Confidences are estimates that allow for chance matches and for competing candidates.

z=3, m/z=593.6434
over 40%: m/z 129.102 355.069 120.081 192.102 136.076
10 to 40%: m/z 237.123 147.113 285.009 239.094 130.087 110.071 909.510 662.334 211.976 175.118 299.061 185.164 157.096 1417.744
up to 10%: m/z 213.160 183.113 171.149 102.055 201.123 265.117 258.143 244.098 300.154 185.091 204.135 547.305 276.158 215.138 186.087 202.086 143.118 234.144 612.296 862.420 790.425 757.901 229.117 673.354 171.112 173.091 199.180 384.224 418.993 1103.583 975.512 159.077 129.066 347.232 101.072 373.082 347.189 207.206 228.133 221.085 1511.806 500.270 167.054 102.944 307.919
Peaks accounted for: 147.11 = y1 +K, 347.19 = y3 +AE, 547.31 = y5 +SI, 662.33 = y6 +N(+0.98), 790.43 = y7 +K, 1103.58 = y10 +AEL, 1417.74 = y14, 757.90 = y15(2+) +P, 265.12 = b2 +YT, 129.10 = y1-18, 130.09 = y1-17, 258.14 = y2-18, 237.12 = a2, 228.13 = internal GGL, 102.06 = imm(E), 136.08 = imm(Y)
Candidate peptides:
- YTPSGGLAELKN(+0.98)SIAEK (near certain, 99%)
Modifications: deamidation on N12
Molecular formula: C78H127N19O28
Calculated monoisotopic mass: 1777.9098 Da
Intensity explained: 37%

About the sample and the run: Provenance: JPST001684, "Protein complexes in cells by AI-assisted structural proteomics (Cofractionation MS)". Derived from Bacillus subtilis subsp. subtilis str. 168. Conditions of this sample: strain: 168. Enzyme: trypsin. These spectra were measured on Q Exactive.